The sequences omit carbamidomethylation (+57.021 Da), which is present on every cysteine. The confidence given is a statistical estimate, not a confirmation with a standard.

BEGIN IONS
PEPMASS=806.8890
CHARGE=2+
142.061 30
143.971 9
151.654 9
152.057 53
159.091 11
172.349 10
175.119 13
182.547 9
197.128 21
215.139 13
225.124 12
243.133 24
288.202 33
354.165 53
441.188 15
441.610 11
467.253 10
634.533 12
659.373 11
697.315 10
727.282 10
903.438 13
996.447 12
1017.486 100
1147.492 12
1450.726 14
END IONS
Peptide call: (pyro)-QLELENDELEELR, near certain
PTMs: cyclisation to pyroglutamate on the N-terminus | Calculated monoisotopic mass: 1611.7628 Da | Mass error: +0.4 ppm | Bonds covered: 8 of 12 | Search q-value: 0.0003 | Protein's organism: Caenorhabditis elegans | Measured neutral mass: 1611.763 Da
Annotation: 175.119 is y1 | 197.128 is a2 | 215.139 is internal-LE-CO | 225.124 is b2 | 243.133 is internal-LE | 288.202 is y2 | 354.165 is b3 | 467.253 is b4 | 659.373 is y5 | 903.438 is y7 | 1017.486 is y8

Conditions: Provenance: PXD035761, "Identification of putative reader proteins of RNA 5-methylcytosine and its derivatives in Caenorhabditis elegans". Biological source: Caenorhabditis elegans. Sample conditions: material: whole worm lysate, RNA bait pulldown; time: gravid adult; medium: NGM plates with E. coli HB101. The protease used was trypsin. Instrument for these spectra: Q Exactive. Fragment m/z values are singly charged equivalents where a charge could be assigned, and as recorded otherwise.